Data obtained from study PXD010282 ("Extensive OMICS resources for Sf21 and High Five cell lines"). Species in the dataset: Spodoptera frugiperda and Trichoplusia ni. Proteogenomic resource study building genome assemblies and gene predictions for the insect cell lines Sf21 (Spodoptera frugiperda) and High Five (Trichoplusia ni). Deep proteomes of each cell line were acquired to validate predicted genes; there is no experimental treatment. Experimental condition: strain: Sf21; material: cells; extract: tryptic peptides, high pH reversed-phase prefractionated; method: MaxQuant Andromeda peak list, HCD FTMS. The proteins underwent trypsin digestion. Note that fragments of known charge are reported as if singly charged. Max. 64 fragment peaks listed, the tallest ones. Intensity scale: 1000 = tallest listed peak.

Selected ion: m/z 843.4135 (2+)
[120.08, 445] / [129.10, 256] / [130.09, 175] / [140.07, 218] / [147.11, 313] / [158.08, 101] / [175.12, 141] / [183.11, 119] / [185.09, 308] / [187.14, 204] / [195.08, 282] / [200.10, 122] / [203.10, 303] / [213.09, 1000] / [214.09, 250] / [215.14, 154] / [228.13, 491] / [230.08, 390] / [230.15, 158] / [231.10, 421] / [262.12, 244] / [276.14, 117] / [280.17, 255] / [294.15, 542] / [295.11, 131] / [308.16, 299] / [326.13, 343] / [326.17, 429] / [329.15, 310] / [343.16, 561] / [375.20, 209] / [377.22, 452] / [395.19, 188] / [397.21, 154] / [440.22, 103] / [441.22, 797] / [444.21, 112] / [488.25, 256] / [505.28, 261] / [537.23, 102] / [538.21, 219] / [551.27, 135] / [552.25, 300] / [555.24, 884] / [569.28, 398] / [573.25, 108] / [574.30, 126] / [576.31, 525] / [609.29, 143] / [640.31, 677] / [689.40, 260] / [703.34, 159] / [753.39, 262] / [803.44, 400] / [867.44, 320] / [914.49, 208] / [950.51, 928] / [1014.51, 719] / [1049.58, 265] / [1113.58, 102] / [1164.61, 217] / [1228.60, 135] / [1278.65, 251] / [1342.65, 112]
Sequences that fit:
- ETLNDVFNLAQFM[Oxidation]K	99%
Calculated mass: 1684.8131 Da | Mass error: -0.4 ppm | Bond coverage: 12 of 13 | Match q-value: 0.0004
Peaks accounted for:
  120.08 F immonium
  129.10 y1-H2O
  130.09 y1-NH3
  147.11 y1
  187.14 internal-TL-CO
  200.10 internal-AQ
  203.10 a2
  213.09 b2-H2O
  215.14 internal-TL
  228.13 internal-LN
  230.08 internal-ND
  230.15 y2-CH4SO
  231.10 b2
  262.12 internal-FN
  276.14 y2-H2O
  294.15 y2
  295.11 internal-FM[Oxidation]
  326.17 b3-H2O
  329.15 internal-NDV
  343.16 internal-LND
  375.20 internal-FNL
  377.22 y3-CH4SO
  440.22 b4-H2O
  441.22 y3
  444.21 internal-TLND
  505.28 y4-CH4SO
  551.27 y4-H2O
  552.25 y4-NH3
  555.24 b5-H2O
  569.28 y4
  573.25 b5
  576.31 y5-CH4SO
  640.31 y5
  689.40 y6-CH4SO
  753.39 y6
  803.44 y7-CH4SO
  867.44 y7
  950.51 y8-CH4SO
  1014.51 y8
  1049.58 y9-CH4SO
  1113.58 y9
  1164.61 y10-CH4SO
  1228.60 y10
  1278.65 y11-CH4SO
  1342.65 y11